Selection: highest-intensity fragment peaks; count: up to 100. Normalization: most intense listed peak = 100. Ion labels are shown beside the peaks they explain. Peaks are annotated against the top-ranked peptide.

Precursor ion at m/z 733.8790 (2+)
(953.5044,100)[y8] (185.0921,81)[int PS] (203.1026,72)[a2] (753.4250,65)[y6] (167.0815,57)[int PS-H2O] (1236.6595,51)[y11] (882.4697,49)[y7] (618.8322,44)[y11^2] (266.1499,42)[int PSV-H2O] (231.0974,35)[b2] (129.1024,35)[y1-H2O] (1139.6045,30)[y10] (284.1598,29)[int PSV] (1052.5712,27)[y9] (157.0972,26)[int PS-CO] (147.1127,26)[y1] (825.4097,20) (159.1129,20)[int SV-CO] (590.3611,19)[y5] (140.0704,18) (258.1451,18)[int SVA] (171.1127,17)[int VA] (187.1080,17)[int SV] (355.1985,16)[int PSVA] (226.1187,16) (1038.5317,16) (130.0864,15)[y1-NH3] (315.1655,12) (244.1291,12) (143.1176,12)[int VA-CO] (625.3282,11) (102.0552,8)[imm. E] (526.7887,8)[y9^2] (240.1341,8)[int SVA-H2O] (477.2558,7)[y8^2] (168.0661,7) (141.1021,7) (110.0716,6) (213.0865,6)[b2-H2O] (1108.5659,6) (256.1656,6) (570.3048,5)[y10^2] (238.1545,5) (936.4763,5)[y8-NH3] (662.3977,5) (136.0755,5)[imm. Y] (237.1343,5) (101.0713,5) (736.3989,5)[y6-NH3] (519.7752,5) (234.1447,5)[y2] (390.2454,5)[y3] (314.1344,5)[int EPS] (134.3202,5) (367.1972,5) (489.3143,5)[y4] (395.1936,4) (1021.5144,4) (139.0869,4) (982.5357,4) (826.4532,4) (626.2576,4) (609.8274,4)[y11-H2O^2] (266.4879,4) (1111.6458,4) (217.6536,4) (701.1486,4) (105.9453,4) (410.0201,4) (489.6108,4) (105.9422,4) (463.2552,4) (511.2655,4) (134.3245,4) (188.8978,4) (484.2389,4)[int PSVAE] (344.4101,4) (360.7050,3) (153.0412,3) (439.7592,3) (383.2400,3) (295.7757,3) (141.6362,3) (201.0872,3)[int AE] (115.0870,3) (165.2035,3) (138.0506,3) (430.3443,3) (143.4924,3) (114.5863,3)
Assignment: TEPSVAEYTVRSK [0.99]
Modified residues: none
Molecular formula: C63H103N17O23
Calculated mass: 1465.7413 Da
Backbone bonds with an ion: 11 of 12
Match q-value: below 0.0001
Source protein: DnaJ homolog subfamily C member 3 (Dnajc3, Q91YW3)
Position in protein: 297-309
Protein's organism: Mus musculus
Observed mass: 1465.743 Da
Order taken from the database: T1-E2

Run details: The sample analysed here came from Mus musculus. The sample: fraction: SAX fraction pH 11. Protease: trypsin. MS2 fragmentation method: HCD.